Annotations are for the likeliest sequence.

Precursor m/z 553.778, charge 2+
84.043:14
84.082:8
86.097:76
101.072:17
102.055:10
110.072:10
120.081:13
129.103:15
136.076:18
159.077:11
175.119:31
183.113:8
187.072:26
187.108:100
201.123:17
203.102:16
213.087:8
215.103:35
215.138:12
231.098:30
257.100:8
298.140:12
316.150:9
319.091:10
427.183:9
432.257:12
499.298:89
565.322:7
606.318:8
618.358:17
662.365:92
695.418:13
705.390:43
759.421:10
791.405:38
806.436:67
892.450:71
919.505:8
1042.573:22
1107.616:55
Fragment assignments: y1 (175.119), y4 (499.298), y5 (662.365), y6 (791.405), y7 (892.450), b2 (215.103), b3 (316.150), b3-H2O (298.140), b4-H2O (427.183), a2 (187.108), int. VT-H2O (183.113), int. VT (201.123), int. TE-CO (203.102), int. TE-H2O (213.087), int. TE (231.098), immonium E-H2O (84.043), immonium Q (101.072), immonium E (102.055), immonium Y (136.076)
Candidate peptides:
1. DVTEYPVQR | confident
Mods: none | Elemental formula: C48H75N13O17 | Theoretical neutral mass: 1105.5404 Da | Share of listed intensity explained: 58% | Cleavages seen: 5 of 8 | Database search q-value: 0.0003 | From protein: Myosin phosphatase Rho-interacting protein (MPRIP, Q6WCQ1) | Location: 440-448 | Taxon: Homo sapiens

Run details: Species: Homo sapiens. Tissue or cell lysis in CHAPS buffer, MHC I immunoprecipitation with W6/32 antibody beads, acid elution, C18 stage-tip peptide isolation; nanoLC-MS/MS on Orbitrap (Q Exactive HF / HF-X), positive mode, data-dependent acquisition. The sample: extract: MHC class I immunoprecipitated peptides. The analysis was done without digesting the sample with a protease.